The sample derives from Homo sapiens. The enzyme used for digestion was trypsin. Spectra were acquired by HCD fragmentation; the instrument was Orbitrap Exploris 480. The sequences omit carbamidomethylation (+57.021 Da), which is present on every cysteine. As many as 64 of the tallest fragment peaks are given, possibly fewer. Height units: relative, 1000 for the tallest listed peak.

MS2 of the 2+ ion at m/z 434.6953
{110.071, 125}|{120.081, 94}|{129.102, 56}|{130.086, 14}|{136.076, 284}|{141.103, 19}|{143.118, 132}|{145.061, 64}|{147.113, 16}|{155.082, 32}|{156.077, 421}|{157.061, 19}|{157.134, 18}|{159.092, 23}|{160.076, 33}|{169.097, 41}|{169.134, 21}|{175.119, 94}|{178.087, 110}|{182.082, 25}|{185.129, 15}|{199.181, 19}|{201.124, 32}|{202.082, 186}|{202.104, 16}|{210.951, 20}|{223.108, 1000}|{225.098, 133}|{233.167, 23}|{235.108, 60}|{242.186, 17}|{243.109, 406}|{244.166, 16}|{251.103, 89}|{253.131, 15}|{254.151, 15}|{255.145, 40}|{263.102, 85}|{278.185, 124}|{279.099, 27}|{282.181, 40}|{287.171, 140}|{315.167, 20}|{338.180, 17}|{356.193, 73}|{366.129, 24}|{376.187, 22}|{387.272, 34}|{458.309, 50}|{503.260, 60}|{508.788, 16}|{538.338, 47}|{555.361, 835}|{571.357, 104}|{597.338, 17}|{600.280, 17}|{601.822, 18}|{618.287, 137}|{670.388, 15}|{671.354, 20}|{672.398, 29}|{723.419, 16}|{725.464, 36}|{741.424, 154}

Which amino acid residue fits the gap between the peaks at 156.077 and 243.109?
The gap amounts to 87.032; the matching residue is serine (S) at residue mass 87.032.

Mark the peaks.
y1+	156.077
y2+	243.109
y3+	356.193
y4+	503.260
y5+	618.287
b2+	251.103
b3+	366.129
y2-H2O+	225.098
y3-H2O+	338.180
y5-H2O+	600.280
a2+	223.108
int. IS	201.124
int. DF-CO	235.108
int. DF	263.102
int. YD	279.099
int. DFI	376.187
imm(H)	110.071
imm(F)	120.081
imm(Y)	136.076

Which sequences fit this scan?
SYDFISH, probability 98%

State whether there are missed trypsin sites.
There are none.